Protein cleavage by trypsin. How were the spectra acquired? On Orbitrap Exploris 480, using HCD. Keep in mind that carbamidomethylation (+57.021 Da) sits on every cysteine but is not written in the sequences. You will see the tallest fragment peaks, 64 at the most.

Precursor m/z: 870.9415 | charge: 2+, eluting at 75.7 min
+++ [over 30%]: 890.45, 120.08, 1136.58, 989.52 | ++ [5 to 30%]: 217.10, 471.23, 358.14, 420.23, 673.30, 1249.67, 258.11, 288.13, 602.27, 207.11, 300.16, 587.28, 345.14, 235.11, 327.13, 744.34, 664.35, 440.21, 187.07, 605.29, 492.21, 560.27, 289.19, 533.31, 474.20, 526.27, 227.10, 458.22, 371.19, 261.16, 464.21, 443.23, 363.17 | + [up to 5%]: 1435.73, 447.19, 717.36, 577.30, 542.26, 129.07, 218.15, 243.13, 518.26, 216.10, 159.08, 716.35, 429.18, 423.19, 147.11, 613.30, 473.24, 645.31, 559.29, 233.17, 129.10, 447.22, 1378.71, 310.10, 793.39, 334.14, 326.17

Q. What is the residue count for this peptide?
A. The peptide has 16 residues.

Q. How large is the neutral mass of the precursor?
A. By the relation M = (m/z − 1.00728) × 2, M is 1739.868 Da.

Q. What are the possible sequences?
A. FSAGELFVPEMLMAAK
Est. probability: 99%

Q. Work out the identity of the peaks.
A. 120.08 = imm. F, 129.07 = int. AG, 129.10 = y1-H2O+, 147.11 = y1+, 159.08 = int. SA, 187.07 = int. GE, 207.11 = a2+, 216.10 = int. SAG, 217.10 = b2-H2O+, 218.15 = y2+, 227.10 = int. PE, 233.17 = int. LF-CO, 235.11 = b2+, 243.13 = int. EL, 258.11 = int. AGE, 261.16 = int. LF, 288.13 = b3-H2O+, 289.19 = y3+, 300.16 = int. GEL, 326.17 = int. VPE, 345.14 = int. SAGE, 358.14 = int. PEM, 363.17 = b4+, 371.19 = int. AGEL, 420.23 = y4+, 447.22 = int. GELF, 464.21 = a5+, 471.23 = int. PEML, 473.24 = int. FVPE, 474.20 = b5-H2O+, 492.21 = b5+, 533.31 = y5+, 577.30 = a6+, 587.28 = b6-H2O+, 602.27 = int. PEMLM, 605.29 = b6+, 664.35 = y6+, 673.30 = int. PEMLMA, 793.39 = y7+, 890.45 = y8+, 989.52 = y9+, 1136.58 = y10+, 1249.67 = y11+, 1378.71 = y12+, 1435.73 = y13+

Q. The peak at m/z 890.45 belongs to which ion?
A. m/z 890.45 is assigned as y8+, that is, the last 8 residues (PEMLMAAK), charge 1+.